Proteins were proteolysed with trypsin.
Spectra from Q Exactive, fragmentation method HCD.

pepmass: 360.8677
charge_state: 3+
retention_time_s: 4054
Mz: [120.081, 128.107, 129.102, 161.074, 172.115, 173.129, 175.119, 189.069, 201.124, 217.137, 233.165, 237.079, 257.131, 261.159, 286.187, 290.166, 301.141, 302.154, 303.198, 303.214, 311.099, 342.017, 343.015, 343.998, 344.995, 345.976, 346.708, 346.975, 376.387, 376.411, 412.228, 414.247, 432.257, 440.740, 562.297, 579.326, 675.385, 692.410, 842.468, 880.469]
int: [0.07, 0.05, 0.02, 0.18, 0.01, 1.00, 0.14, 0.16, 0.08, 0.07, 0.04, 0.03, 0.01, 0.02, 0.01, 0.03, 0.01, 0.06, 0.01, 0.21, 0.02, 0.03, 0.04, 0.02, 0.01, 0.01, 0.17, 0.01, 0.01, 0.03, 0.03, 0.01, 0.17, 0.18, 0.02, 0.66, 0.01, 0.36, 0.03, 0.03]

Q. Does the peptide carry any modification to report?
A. Modifications to report: none.

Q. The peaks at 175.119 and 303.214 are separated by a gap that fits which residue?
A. The difference is 128.095, which corresponds to lysine (K), residue mass 128.095.

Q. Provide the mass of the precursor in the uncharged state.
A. M = (m/z − 1.00728) × 3 = 1079.581 Da.

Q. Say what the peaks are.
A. 175.119 (y1), 303.214 (y2), 432.257 (y3), 579.326 (y4), 290.166 (y4^2), 692.410 (y5), 346.708 (y5^2), 412.228 (y6^2), 880.469 (y7), 440.740 (y7^2), 201.124 (b2), 286.187 (y2-NH3), 414.247 (y3-H2O), 562.297 (y4-NH3), 675.385 (y5-NH3), 173.129 (a2), 161.074 (int(GM-CO)), 189.069 (int(GM)), 233.165 (int(IF-CO)), 261.159 (int(IF)), 302.154 (int(LGM)), 120.081 (F immonium)

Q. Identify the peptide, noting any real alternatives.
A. SLGMIFEKR
Conf.: 99%

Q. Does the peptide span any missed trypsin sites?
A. Missed sites: 1, after K8.

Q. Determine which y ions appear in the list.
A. y1, y2, y3, y4, y5, y6 and y7.